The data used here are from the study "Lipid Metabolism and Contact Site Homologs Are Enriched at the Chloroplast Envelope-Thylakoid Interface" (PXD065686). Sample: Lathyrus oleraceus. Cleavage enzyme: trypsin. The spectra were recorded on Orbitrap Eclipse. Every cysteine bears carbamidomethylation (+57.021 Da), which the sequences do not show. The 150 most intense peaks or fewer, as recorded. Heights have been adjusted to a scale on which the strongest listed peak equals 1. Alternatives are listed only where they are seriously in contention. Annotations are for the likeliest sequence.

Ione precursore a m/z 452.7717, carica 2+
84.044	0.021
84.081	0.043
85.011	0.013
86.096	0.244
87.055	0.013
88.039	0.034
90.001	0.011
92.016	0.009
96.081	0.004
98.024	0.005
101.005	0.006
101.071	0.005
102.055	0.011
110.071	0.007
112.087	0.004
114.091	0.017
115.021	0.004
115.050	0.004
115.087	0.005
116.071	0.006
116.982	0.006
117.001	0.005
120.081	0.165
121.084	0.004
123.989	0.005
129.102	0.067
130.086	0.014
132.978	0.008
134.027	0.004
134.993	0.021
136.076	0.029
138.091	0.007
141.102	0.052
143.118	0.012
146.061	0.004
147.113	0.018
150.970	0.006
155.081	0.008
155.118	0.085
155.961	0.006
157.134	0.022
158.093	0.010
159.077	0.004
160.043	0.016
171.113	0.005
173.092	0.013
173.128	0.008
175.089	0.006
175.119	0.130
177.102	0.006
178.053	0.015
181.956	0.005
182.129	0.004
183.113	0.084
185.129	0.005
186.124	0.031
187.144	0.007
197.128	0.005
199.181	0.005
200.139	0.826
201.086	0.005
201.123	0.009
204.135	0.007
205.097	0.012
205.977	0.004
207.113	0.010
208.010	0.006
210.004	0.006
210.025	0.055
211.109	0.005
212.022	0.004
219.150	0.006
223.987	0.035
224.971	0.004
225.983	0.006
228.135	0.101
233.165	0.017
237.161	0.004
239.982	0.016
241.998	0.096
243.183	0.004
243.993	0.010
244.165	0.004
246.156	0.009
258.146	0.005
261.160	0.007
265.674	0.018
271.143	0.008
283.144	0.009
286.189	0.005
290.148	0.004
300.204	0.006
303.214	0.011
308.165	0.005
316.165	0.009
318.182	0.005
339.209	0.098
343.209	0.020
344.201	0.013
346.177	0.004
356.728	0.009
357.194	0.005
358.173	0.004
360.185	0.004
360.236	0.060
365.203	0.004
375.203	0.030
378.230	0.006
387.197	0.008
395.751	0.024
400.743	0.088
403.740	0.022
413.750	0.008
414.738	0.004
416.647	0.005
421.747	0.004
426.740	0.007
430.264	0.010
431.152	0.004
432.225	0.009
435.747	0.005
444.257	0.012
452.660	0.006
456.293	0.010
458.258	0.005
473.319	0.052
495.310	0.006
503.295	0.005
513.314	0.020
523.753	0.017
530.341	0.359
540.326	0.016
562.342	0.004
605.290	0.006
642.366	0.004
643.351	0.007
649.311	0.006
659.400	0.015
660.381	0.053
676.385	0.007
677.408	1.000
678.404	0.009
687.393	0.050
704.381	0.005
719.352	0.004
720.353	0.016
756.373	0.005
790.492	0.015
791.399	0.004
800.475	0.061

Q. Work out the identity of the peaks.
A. imm K-NH3 = 84.081, imm L/I = 86.096, a1 = 87.055, imm R-NH3 = 112.087, imm F = 120.081, imm F M+1 = 121.084, internal GL-CO = 143.118, y1-NH3 = 158.093, internal GL = 171.113, y1 = 175.119, internal FG-CO = 177.102, internal GK = 186.124, a2 = 200.139, internal FG = 205.097, b2-NH3 = 211.109, b2 = 228.135, internal IF-CO = 233.165, y4²⁺ = 237.161, internal IF = 261.160, y5²⁺ = 265.674, y2-NH3 = 286.189, y2 = 303.214, internal IFG = 318.182, y6²⁺ = 339.209, y3-NH3 = 343.209, b3-H2O = 357.194, b3-NH3 = 358.173, y3 = 360.236, b3 = 375.203, y7²⁺ = 395.751, b4 = 432.225, p-NH3²⁺ = 444.257, y4-NH3 = 456.293, y4 = 473.319, y5-NH3 = 513.314, y5 = 530.341, y6-NH3 = 660.381, y6 = 677.408, y7 = 790.492

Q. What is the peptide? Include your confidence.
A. NIFGLGKR [99%]

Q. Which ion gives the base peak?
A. m/z 677.408 is assigned as y6, that is, the last 6 residues (FGLGKR), charge 1+.

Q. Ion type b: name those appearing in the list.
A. b2, b3 and b4.

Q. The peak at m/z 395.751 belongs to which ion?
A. m/z 395.751 is identified as y7²⁺, representing the last 7 residues (IFGLGKR), charge 2+.